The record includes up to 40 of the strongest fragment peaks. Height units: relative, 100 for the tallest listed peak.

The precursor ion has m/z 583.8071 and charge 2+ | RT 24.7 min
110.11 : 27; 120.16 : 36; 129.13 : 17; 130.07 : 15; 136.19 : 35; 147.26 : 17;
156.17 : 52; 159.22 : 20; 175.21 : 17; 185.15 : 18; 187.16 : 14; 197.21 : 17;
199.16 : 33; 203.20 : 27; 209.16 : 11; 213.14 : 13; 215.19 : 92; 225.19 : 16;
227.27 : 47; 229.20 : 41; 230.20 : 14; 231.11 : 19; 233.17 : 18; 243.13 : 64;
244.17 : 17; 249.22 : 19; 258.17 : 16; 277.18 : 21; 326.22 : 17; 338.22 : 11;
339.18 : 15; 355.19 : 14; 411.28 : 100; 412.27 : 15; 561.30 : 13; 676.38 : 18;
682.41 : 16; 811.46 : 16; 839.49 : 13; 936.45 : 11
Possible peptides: {"ELIETGLPSAH": "secure"}
Molecular formula: C51H83N13O18
Calculated monoisotopic mass: 1165.5979 Da
Error: +1.5 ppm
Backbone bonds with an ion: 6 of 10
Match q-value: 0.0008
Protein match: Protein sel-1 homolog 1 (LOC409281, A0A7M7MNA5)
Position in protein: 217-227
Protein's organism: Apis mellifera
Observed mass: 1165.600 Da
Specificity: one end was not made by the enzyme
Fragment assignments:
immonium H 110.11
y1 156.17
y2-H2O 209.16
a2 215.19
b2-H2O 225.19
y2 227.27
b2 243.13
b3-H2O 338.22
y4 411.28
y4 isotope 412.27
y7 682.41
y8 811.46

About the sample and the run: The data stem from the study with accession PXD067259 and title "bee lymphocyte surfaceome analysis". Species: Apis mellifera. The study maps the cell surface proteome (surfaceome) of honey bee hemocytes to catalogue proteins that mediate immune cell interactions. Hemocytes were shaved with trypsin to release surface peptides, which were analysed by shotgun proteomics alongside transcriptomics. Recorded for this sample: material: hemocytes; extract: cell-surface tryptic shaving peptides. The digestion used trypsin. The fragmentation method was HCD, and the measurements were made on Orbitrap Exploris 240. MS2 resolution: low (0.5 m/z tolerance).